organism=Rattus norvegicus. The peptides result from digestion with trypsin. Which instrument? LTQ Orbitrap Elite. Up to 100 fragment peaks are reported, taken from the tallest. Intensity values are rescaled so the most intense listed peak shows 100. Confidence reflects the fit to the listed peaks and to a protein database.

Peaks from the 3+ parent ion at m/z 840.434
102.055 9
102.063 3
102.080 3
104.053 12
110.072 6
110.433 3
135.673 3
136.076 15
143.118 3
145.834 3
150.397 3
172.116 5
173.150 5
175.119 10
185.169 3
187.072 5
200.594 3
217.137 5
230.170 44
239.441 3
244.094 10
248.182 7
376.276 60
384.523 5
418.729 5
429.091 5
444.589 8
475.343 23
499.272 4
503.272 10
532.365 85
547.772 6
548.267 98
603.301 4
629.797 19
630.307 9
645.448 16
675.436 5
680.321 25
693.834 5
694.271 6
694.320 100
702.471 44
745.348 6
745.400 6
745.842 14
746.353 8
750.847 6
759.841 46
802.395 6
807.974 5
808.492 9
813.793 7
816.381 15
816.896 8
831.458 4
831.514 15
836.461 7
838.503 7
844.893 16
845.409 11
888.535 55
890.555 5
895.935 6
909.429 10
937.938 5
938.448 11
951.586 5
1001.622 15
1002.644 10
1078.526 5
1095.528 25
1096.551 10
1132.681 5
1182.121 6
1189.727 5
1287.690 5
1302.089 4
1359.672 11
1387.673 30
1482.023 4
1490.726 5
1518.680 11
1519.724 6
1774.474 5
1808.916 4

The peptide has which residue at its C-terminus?
Lysine, written K.

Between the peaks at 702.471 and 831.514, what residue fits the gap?
Delta = 129.043; match: glutamate (E) (residue mass 129.043).

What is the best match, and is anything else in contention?
[+229.1629]-RTGYESGDYEMLGEGLGVK[+229.1629] 99%

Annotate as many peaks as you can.
694.320  b10(2+)
548.267  b8(2+)
532.365  y3
376.276  y1
888.535  y7
759.841  b11(2+)
230.170  tag ion
702.471  y5
1095.528  b8
475.343  y2
629.797  b9(2+)
844.893  b13(2+)
645.448  y4
136.076  immonium Y
816.381  b12(2+)
1001.622  y8
831.514  y6
104.053  immonium M
1518.680  b11
244.094  int(GEG)
102.055  immonium E
418.729  b5(2+)
187.072  int(GE)

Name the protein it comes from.
Dynactin subunit 2 (Dctn2, Q6AYH5), residues 78 to 96.

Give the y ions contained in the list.
y1, y2, y3, y4, y5, y6, y7 and y8.